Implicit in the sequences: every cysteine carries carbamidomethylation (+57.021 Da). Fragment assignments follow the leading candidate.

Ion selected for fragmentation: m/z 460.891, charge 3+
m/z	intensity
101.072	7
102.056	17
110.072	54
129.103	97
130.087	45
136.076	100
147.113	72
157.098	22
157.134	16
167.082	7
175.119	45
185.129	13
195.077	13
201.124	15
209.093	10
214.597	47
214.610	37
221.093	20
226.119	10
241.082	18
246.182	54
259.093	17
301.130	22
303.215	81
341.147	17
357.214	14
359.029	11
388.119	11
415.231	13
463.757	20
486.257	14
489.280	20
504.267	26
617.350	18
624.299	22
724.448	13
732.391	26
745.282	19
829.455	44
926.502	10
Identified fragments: 175.119: y1 +R; 303.215: y2 +K; 489.280: y4 +AD; 829.455: y8; 415.231: y8²⁺; 926.502: y9 +P; 463.757: y9²⁺; 221.093: b2 +YG; 136.076: immonium Y
Match: YGM(+15.99)SPPGSVADKR (0.99)
Mods: oxidation on M3; Chemical formula: C58H93N17O20S; Share of listed intensity explained: 31%; Bond coverage: 6 of 12; Species: Homo sapiens; Measured neutral mass: 1379.651 Da

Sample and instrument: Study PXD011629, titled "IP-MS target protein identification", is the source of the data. Experimental condition: material: SDS-PAGE gel band of immunoprecipitate; treatment: immunoprecipitation with monoclonal antibody; extract: antibody pull-down, in-gel digest. Protease: trypsin. Tandem mass spectra were obtained by HCD.